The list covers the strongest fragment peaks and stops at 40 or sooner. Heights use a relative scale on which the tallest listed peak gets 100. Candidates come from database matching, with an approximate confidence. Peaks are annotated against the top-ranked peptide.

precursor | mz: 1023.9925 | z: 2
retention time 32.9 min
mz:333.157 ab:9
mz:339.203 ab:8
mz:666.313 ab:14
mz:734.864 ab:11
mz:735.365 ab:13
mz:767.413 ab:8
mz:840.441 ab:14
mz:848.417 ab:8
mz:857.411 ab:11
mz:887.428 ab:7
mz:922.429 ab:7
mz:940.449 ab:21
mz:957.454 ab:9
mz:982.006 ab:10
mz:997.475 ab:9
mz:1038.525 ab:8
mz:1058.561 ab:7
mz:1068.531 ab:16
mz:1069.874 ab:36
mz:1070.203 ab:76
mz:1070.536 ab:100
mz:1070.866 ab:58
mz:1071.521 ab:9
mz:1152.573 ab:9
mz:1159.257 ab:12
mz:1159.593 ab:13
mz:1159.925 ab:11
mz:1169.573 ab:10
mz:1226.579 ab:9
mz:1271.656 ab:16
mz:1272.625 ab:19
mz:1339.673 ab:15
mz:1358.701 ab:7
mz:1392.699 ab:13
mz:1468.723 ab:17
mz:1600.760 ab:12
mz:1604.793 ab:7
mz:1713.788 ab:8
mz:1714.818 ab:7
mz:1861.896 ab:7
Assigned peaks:
m/z 940.449: b(8)+
m/z 997.475: b(9)+ +G
m/z 1068.531: b(10)+ +A
m/z 1169.573: b(11)+ +T
m/z 1226.579: b(12)+ +G
m/z 1339.673: b(13)+ +L
m/z 1468.723: b(14)+ +E
m/z 734.864: b(14)++
m/z 1713.788: b(17)+ +MGG
m/z 857.411: b(17)++
m/z 922.429: b(8)-H2O+
m/z 848.417: b(17)-H2O++
m/z 957.454: b(19)-H2O++
m/z 333.157: internal-GGFA
m/z 735.365: b(14)++ isotope
Likeliest peptide: LTDHLTC[Carbamidomethyl]VGATGLEMGGFAP (confidence 0.80)

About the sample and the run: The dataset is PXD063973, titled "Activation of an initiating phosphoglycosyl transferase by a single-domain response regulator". Sample origin: Myxococcus xanthus DK 1622. Sample conditions: strain: DK1622 background; material: cells. Proteolysis was carried out with trypsin. MS2 spectra: HCD, acquired on Orbitrap Exploris 480.